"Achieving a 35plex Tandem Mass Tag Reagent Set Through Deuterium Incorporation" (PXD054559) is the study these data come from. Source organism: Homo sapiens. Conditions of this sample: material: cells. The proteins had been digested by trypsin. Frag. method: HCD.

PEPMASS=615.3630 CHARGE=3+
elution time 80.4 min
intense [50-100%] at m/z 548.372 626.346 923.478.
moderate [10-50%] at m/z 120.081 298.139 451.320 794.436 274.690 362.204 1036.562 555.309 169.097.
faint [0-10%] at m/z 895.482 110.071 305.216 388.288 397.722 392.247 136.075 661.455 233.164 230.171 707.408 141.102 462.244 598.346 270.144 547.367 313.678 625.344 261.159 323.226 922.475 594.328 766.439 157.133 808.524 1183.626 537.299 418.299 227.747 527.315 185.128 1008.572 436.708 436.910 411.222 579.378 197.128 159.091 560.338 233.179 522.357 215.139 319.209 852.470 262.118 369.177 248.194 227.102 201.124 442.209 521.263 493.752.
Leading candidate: (tmtpro)-SYAPAEIFLPK(tmtpro) - almost certain
Mods: a TMTpro tag on the N-terminus and a TMTpro tag on K11
Elemental formula: C76[13C]14H140N14[15N]4O22
Monoisotopic mass: 1843.0741 Da
Precursor mass error: -3.7 ppm
Intensity explained: 83%
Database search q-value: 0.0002
Protein match: Single-strand DNA endonuclease ASTE1 (ASTE1, Q2TB18)
Location: 613-623
Observed mass: 1843.067 Da
Fragment annotation: 120.081 = Imm-F | 136.075 = Imm-Y | 141.102 = AP-CO internal | 169.097 = AP internal | 233.164 = IF-CO internal | 261.159 = IF internal | 274.690 = y2++ | 298.139 = PAE internal | 305.216 = tag ion | 369.177 = APAE internal | 392.247 = b1 | 411.222 = PAEI internal | 451.320 = y1 | 527.315 = a2 | 537.299 = b2-H2O | 548.372 = y2 | 555.309 = b2 | 598.346 = a3 | 626.346 = b3 | 661.455 = y3 | 766.439 = a5 | 794.436 = b5 | 808.524 = y4 | 895.482 = a6 | 923.478 = b6 | 1008.572 = a7 | 1036.562 = b7 | 1183.626 = b8